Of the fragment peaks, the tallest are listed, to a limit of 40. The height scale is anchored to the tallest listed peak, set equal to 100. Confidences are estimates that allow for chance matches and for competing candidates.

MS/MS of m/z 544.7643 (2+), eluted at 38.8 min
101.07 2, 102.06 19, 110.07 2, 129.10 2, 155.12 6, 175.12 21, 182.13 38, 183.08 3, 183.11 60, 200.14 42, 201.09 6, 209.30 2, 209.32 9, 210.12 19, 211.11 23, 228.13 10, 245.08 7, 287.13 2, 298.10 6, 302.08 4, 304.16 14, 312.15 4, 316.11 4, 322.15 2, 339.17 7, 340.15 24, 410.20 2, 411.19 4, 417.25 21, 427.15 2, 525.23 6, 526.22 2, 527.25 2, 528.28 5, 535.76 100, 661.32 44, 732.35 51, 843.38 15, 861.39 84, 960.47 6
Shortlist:
  QVEADELER (confidence 99%)
PTMs: none | Share of listed intensity explained: 81% | Cleavages seen: 7 of 8 | Neutral mass: 1087.514 Da | Residues the ladder does not order: D5-E6
Assignments: 101.07 = a1, 102.06 = Imm-E, 175.12 = y1, 183.08 = internal EA-18, 200.14 = a2, 201.09 = internal EA, 210.12 = b2-18, 211.11 = b2-17, 228.13 = b2, 245.08 = internal DE, 287.13 = y2-17, 298.10 = internal EAD-18, 304.16 = y2, 316.11 = internal EAD, 322.15 = y5-18^2, 339.17 = b3-18, 340.15 = b3-17, 410.20 = b4-18, 411.19 = b4-17, 417.25 = y3, 525.23 = b5-18, 526.22 = b5-17, 528.28 = y4-18, 535.76 = p-18^2, 661.32 = y5, 732.35 = y6, 843.38 = y7-18, 861.39 = y7, 960.47 = y8

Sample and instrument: In terms of species, the sample is from Arabidopsis thaliana. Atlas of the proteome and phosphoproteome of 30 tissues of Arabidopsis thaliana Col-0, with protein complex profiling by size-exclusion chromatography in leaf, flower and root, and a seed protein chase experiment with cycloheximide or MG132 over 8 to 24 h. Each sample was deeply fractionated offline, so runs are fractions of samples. Sample conditions: strain: Columbia-0; genotype: wild type. Proteolytic enzyme: trypsin. Which instrument and fragmentation? Q Exactive HF and HCD.